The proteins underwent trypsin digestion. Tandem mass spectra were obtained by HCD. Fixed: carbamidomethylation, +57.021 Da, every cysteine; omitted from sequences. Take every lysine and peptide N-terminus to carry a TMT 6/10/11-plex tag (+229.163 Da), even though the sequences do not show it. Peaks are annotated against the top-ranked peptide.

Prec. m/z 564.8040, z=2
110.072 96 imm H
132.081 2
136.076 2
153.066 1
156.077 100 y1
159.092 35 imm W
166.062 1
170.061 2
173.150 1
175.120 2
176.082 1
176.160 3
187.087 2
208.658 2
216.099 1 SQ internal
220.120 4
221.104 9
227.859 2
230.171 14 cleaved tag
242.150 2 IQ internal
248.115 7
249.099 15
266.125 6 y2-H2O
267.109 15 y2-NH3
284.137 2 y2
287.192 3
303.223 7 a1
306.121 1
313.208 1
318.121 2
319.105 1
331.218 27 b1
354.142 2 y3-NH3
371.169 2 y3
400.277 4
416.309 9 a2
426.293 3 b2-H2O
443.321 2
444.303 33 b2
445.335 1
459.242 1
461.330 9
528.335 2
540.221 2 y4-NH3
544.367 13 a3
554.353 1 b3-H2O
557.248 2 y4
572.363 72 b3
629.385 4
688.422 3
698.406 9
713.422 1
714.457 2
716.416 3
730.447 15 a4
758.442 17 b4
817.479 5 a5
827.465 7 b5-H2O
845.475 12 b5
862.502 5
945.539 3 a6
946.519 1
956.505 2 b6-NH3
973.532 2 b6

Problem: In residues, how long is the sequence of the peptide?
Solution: Residue count: 7.

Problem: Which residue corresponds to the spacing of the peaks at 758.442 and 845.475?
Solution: Peak-to-peak difference 87.033; matches serine (S), residue mass 87.032.

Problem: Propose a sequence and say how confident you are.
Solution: TIQWSQH 99%

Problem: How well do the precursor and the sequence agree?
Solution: Against the calculated m/z of 564.8036, the error is +0.7 ppm.

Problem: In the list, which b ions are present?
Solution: b1, b2, b3, b4, b5 and b6.